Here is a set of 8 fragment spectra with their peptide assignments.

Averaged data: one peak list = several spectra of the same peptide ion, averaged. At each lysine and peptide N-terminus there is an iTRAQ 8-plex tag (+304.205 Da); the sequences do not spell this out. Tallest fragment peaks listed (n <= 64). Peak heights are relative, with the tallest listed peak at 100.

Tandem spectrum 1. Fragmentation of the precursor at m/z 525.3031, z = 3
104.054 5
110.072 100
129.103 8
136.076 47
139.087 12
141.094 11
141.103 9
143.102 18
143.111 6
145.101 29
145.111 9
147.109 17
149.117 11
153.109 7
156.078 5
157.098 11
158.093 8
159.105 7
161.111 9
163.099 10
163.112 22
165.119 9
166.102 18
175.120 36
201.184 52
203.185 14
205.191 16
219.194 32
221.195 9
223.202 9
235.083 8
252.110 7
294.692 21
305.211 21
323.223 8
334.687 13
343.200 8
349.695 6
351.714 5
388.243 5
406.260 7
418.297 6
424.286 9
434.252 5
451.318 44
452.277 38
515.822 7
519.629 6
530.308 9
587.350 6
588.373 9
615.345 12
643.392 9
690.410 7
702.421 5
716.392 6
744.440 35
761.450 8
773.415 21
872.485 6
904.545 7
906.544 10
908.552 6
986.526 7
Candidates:
- FYTGVNHK | high, 99%
Fragment ions:
104.054 5 ?
110.072 100 imm(H)
129.103 8 ?
136.076 47 imm(Y)
139.087 12 ?
141.094 11 ?
141.103 9 ?
143.102 18 ?
143.111 6 ?
145.101 29 ?
145.111 9 ?
147.109 17 ?
149.117 11 ?
153.109 7 ?
156.078 5 ?
157.098 11 ?
158.093 8 ?
159.105 7 ?
161.111 9 ?
163.099 10 ?
163.112 22 ?
165.119 9 ?
166.102 18 ?
175.120 36 ?
201.184 52 ?
203.185 14 ?
205.191 16 ?
219.194 32 ?
221.195 9 ?
223.202 9 ?
235.083 8 ?
252.110 7 ?
294.692 21 y2 2+
305.211 21 cleaved tag
323.223 8 ?
334.687 13 ?
343.200 8 y3-NH3 2+
349.695 6 ?
351.714 5 y3 2+
388.243 5 ?
406.260 7 ?
418.297 6 ?
424.286 9 a1
434.252 5 ?
451.318 44 y1
452.277 38 b1
515.822 7 ?
519.629 6 prec-NH3 3+
530.308 9 ?
587.350 6 a2
588.373 9 y2
615.345 12 b2
643.392 9 ?
690.410 7 ?
702.421 5 y3
716.392 6 b3
744.440 35 ?
761.450 8 ?
773.415 21 b4
872.485 6 b5
904.545 7 ?
906.544 10 ?
908.552 6 ?
986.526 7 b6

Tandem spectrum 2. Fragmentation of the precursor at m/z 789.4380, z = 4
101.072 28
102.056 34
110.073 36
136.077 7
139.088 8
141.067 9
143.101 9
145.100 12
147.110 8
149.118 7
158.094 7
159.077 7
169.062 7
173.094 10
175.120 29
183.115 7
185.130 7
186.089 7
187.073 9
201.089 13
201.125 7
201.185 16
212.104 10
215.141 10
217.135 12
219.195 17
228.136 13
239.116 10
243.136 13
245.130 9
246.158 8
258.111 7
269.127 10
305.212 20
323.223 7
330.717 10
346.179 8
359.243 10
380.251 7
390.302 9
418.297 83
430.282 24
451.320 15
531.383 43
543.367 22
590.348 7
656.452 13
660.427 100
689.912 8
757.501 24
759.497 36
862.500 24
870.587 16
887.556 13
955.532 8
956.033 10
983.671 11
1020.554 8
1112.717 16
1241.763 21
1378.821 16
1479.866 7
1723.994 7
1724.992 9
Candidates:
- IIEVQGTAEGEPFTHEELLTLLALAR | high, 99%
Fragment ions:
101.072 28 imm(Q)
102.056 34 imm(E)
110.073 36 imm(H)
136.077 7 ?
139.088 8 ?
141.067 9 int GT-H2O
143.101 9 ?
145.100 12 int TA-CO
147.110 8 ?
149.118 7 ?
158.094 7 y1-NH3
159.077 7 int GT
169.062 7 int EG-H2O
173.094 10 int TA
175.120 29 y1
183.115 7 ?
185.130 7 int LA
186.089 7 int QG
187.073 9 int EG
201.089 13 int AE
201.125 7 ?
201.185 16 ?
212.104 10 ?
215.141 10 int LT
217.135 12 int PF-CO
219.195 17 ?
228.136 13 int VQ
239.116 10 int TH
243.136 13 int IE
245.130 9 int PF
246.158 8 y2
258.111 7 int AEG
269.127 10 ?
305.212 20 cleaved tag
323.223 7 ?
330.717 10 ?
346.179 8 int PFT
359.243 10 y3
380.251 7 ?
390.302 9 a1
418.297 83 b1
430.282 24 y4
451.320 15 ?
531.383 43 b2
543.367 22 y5
590.348 7 ?
656.452 13 y6
660.427 100 b3
689.912 8 y12 2+
757.501 24 y7
759.497 36 b4
862.500 24 y15 2+
870.587 16 y8
887.556 13 b5
955.532 8 y17 2+
956.033 10 y17 2+ isotope
983.671 11 y9
1020.554 8 ?
1112.717 16 y10
1241.763 21 y11
1378.821 16 y12
1479.866 7 y13
1723.994 7 y15
1724.992 9 y15 isotope

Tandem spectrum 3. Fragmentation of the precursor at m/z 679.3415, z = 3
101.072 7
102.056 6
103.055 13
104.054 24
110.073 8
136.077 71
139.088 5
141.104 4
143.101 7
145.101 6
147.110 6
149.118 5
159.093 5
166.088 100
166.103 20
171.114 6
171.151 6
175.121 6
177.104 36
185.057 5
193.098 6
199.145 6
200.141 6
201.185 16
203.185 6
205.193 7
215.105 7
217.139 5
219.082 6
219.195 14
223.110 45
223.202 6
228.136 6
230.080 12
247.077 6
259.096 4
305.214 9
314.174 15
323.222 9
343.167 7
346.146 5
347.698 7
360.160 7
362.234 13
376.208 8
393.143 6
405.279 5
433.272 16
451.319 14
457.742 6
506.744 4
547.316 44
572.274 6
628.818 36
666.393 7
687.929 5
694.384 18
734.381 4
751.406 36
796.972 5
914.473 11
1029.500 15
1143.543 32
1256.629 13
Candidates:
- GANFGYDNLVVDMLGF | high, 99%
Fragment ions:
101.072 7 ?
102.056 6 ?
103.055 13 ?
104.054 24 imm(M)
110.073 8 ?
136.077 71 imm(Y)
139.088 5 ?
141.104 4 ?
143.101 7 ?
145.101 6 ?
147.110 6 ?
149.118 5 ?
159.093 5 ?
166.088 100 y1
166.103 20 ?
171.114 6 int LG
171.151 6 int VV-CO
175.121 6 ?
177.104 36 ?
185.057 5 ?
193.098 6 ?
199.145 6 int VV
200.141 6 int NL-CO
201.185 16 ?
203.185 6 ?
205.193 7 ?
215.105 7 int VD
217.139 5 ?
219.082 6 int DM-CO
219.195 14 ?
223.110 45 y2
223.202 6 ?
228.136 6 int NL
230.080 12 int DN
247.077 6 int DM
259.096 4 ?
305.214 9 cleaved tag
314.174 15 int VVD
323.222 9 ?
343.167 7 int DNL
346.146 5 int VDM
347.698 7 ?
360.160 7 int DML
362.234 13 b1
376.208 8 ?
393.143 6 int YDN
405.279 5 a2
433.272 16 b2
451.319 14 ?
457.742 6 ?
506.744 4 ?
547.316 44 b3
572.274 6 ?
628.818 36 ?
666.393 7 a4
687.929 5 ?
694.384 18 b4
734.381 4 b5-NH3
751.406 36 b5
796.972 5 ?
914.473 11 b6
1029.500 15 b7
1143.543 32 b8
1256.629 13 b9

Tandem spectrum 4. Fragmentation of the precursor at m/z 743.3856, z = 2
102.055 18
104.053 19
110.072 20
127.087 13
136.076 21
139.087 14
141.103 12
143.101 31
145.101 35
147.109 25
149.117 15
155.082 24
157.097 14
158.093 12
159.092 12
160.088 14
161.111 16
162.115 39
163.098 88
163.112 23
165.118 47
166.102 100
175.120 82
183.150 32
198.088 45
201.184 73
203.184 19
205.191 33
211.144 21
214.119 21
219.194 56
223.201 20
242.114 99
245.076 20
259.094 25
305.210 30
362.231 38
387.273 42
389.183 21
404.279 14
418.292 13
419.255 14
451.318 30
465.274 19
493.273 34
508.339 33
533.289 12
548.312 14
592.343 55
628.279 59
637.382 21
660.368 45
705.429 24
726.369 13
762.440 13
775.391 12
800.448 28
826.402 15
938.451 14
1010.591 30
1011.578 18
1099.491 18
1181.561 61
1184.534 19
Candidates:
- GWYDTGDIVR | high, 99%
Fragment ions:
102.055 18 ?
104.053 19 ?
110.072 20 ?
127.087 13 ?
136.076 21 imm(Y)
139.087 14 ?
141.103 12 ?
143.101 31 ?
145.101 35 ?
147.109 25 ?
149.117 15 ?
155.082 24 ?
157.097 14 ?
158.093 12 y1-NH3
159.092 12 imm(W)
160.088 14 ?
161.111 16 ?
162.115 39 ?
163.098 88 ?
163.112 23 ?
165.118 47 ?
166.102 100 ?
175.120 82 y1
183.150 32 ?
198.088 45 ?
201.184 73 ?
203.184 19 ?
205.191 33 ?
211.144 21 ?
214.119 21 ?
219.194 56 ?
223.201 20 ?
242.114 99 ?
245.076 20 ?
259.094 25 ?
305.210 30 cleaved tag
362.231 38 b1
387.273 42 y3
389.183 21 ?
404.279 14 ?
418.292 13 ?
419.255 14 ?
451.318 30 ?
465.274 19 ?
493.273 34 ?
508.339 33 ?
533.289 12 ?
548.312 14 b2
592.343 55 ?
628.279 59 ?
637.382 21 ?
660.368 45 y6
705.429 24 ?
726.369 13 ?
762.440 13 ?
775.391 12 y7
800.448 28 ?
826.402 15 b4
938.451 14 y8
1010.591 30 ?
1011.578 18 ?
1099.491 18 b7
1181.561 61 ?
1184.534 19 ?

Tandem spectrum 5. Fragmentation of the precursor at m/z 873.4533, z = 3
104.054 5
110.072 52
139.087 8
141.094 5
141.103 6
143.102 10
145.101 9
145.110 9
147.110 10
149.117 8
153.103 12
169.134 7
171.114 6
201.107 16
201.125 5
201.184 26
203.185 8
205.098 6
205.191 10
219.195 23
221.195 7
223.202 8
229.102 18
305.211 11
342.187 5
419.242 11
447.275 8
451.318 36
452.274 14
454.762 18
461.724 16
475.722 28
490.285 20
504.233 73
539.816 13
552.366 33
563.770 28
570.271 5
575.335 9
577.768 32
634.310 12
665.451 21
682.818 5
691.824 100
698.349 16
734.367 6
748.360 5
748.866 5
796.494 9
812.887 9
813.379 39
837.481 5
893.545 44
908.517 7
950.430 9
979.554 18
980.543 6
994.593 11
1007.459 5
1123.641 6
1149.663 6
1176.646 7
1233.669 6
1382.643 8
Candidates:
- FMDDHGFLDIETPMLTK | high, 99%
Fragment ions:
104.054 5 imm(M)
110.072 52 imm(H)
139.087 8 ?
141.094 5 ?
141.103 6 ?
143.102 10 ?
145.101 9 ?
145.110 9 ?
147.110 10 ?
149.117 8 ?
153.103 12 ?
169.134 7 ?
171.114 6 ?
201.107 16 int PM-CO
201.125 5 ?
201.184 26 ?
203.185 8 ?
205.098 6 int GF
205.191 10 ?
219.195 23 ?
221.195 7 ?
223.202 8 ?
229.102 18 int PM
305.211 11 cleaved tag
342.187 5 int PML
419.242 11 ?
447.275 8 y5 2+
451.318 36 y1
452.274 14 ?
454.762 18 ?
461.724 16 ?
475.722 28 b5 2+
490.285 20 ?
504.233 73 b6 2+
539.816 13 ?
552.366 33 y2
563.770 28 ?
570.271 5 ?
575.335 9 ?
577.768 32 b7 2+
634.310 12 b8 2+
665.451 21 y3
682.818 5 b9-H2O 2+
691.824 100 b9 2+
698.349 16 b3
734.367 6 ?
748.360 5 b10 2+
748.866 5 b10 2+ isotope
796.494 9 y4
812.887 9 b11 2+
813.379 39 b4
837.481 5 ?
893.545 44 y5
908.517 7 ?
950.430 9 b5
979.554 18 ?
980.543 6 ?
994.593 11 y6
1007.459 5 b6
1123.641 6 y7
1149.663 6 ?
1176.646 7 ?
1233.669 6 ?
1382.643 8 b9

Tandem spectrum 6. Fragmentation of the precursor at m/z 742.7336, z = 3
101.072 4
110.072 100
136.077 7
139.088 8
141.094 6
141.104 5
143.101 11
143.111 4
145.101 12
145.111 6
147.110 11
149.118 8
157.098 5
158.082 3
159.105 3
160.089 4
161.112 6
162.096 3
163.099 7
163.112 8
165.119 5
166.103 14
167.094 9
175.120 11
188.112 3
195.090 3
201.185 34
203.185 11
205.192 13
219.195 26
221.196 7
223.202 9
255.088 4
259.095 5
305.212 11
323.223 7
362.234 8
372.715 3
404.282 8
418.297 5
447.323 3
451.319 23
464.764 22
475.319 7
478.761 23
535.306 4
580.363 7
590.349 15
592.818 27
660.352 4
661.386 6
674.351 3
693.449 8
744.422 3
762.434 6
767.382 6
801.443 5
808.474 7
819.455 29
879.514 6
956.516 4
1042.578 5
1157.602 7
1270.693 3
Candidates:
- GIDATGHIDYADLEK | high, 99%
Fragment ions:
101.072 4 ?
110.072 100 imm(H)
136.077 7 imm(Y)
139.088 8 ?
141.094 6 ?
141.104 5 ?
143.101 11 ?
143.111 4 ?
145.101 12 ?
145.111 6 ?
147.110 11 ?
149.118 8 ?
157.098 5 ?
158.082 3 ?
159.105 3 ?
160.089 4 ?
161.112 6 ?
162.096 3 ?
163.099 7 ?
163.112 8 ?
165.119 5 ?
166.103 14 ?
167.094 9 int GH-CO
175.120 11 ?
188.112 3 ?
195.090 3 int GH
201.185 34 ?
203.185 11 ?
205.192 13 ?
219.195 26 ?
221.196 7 ?
223.202 9 ?
255.088 4 ?
259.095 5 ?
305.212 11 cleaved tag
323.223 7 ?
362.234 8 b1
372.715 3 ?
404.282 8 ?
418.297 5 ?
447.323 3 a2
451.319 23 y1
464.764 22 ?
475.319 7 b2
478.761 23 b7 2+
535.306 4 b8 2+
580.363 7 y2
590.349 15 b3
592.818 27 b9 2+
660.352 4 ?
661.386 6 b4
674.351 3 b10 2+
693.449 8 y3
744.422 3 b5-H2O
762.434 6 b5
767.382 6 b12 2+
801.443 5 b6-H2O
808.474 7 y4
819.455 29 b6
879.514 6 y5
956.516 4 b7
1042.578 5 y6
1157.602 7 y7
1270.693 3 y8

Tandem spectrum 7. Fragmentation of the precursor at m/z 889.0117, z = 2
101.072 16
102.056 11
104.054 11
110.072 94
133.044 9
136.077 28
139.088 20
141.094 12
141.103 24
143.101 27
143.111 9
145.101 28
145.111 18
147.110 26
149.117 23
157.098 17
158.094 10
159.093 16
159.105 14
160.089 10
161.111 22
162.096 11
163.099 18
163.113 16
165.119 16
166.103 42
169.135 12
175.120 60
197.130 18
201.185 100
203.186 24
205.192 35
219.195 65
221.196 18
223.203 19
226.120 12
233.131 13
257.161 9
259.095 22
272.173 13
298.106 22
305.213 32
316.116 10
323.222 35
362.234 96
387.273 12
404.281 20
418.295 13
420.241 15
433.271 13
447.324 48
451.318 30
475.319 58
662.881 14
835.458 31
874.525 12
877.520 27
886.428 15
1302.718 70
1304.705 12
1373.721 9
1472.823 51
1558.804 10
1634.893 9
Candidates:
- GLPVNDTFIELVR | fairly high, 90%
Fragment ions:
101.072 16 ?
102.056 11 imm(E)
104.054 11 ?
110.072 94 ?
133.044 9 ?
136.077 28 ?
139.088 20 ?
141.094 12 ?
141.103 24 ?
143.101 27 ?
143.111 9 ?
145.101 28 ?
145.111 18 ?
147.110 26 ?
149.117 23 ?
157.098 17 ?
158.094 10 y1-NH3
159.093 16 ?
159.105 14 ?
160.089 10 ?
161.111 22 ?
162.096 11 ?
163.099 18 ?
163.113 16 ?
165.119 16 ?
166.103 42 ?
169.135 12 ?
175.120 60 y1
197.130 18 ?
201.185 100 ?
203.186 24 ?
205.192 35 ?
219.195 65 ?
221.196 18 ?
223.203 19 ?
226.120 12 ?
233.131 13 ?
257.161 9 y2-NH3
259.095 22 ?
272.173 13 ?
298.106 22 ?
305.213 32 cleaved tag
316.116 10 ?
323.222 35 ?
362.234 96 b1
387.273 12 y3
404.281 20 ?
418.295 13 ?
420.241 15 ?
433.271 13 ?
447.324 48 a2
451.318 30 ?
475.319 58 b2
662.881 14 ?
835.458 31 ?
874.525 12 ?
877.520 27 y7
886.428 15 ?
1302.718 70 y11
1304.705 12 ?
1373.721 9 b10-NH3
1472.823 51 ?
1558.804 10 ?
1634.893 9 ?

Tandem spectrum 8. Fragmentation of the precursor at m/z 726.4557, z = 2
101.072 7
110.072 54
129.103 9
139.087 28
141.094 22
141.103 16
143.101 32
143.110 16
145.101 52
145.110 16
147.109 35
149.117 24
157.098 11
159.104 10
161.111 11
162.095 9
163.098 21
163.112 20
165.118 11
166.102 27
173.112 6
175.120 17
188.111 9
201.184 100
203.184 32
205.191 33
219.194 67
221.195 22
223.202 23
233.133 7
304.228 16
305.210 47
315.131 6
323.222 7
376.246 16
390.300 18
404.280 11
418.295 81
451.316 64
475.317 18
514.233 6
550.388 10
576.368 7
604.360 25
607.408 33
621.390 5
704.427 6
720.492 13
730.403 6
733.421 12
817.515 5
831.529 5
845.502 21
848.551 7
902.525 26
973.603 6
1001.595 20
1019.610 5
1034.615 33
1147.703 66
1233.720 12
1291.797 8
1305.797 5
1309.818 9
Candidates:
- IGEQLGVK | high, 99%
Fragment ions:
101.072 7 imm(Q)
110.072 54 ?
129.103 9 ?
139.087 28 ?
141.094 22 ?
141.103 16 ?
143.101 32 ?
143.110 16 ?
145.101 52 ?
145.110 16 ?
147.109 35 ?
149.117 24 ?
157.098 11 ?
159.104 10 ?
161.111 11 ?
162.095 9 ?
163.098 21 ?
163.112 20 ?
165.118 11 ?
166.102 27 ?
173.112 6 ?
175.120 17 ?
188.111 9 ?
201.184 100 ?
203.184 32 ?
205.191 33 ?
219.194 67 ?
221.195 22 ?
223.202 23 ?
233.133 7 ?
304.228 16 ?
305.210 47 cleaved tag
315.131 6 int GEQ
323.222 7 ?
376.246 16 ?
390.300 18 a1
404.280 11 ?
418.295 81 b1
451.316 64 y1
475.317 18 b2
514.233 6 ?
550.388 10 y2
576.368 7 a3
604.360 25 b3
607.408 33 y3
621.390 5 ?
704.427 6 ?
720.492 13 y4
730.403 6 ?
733.421 12 ?
817.515 5 a5
831.529 5 y5-NH3
845.502 21 b5
848.551 7 y5
902.525 26 b6
973.603 6 a7
1001.595 20 b7
1019.610 5 ?
1034.615 33 y7
1147.703 66 ?
1233.720 12 ?
1291.797 8 ?
1305.797 5 ?
1309.818 9 ?

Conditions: The sample derives from Escherichia coli. Note that fragmentation was by HCD.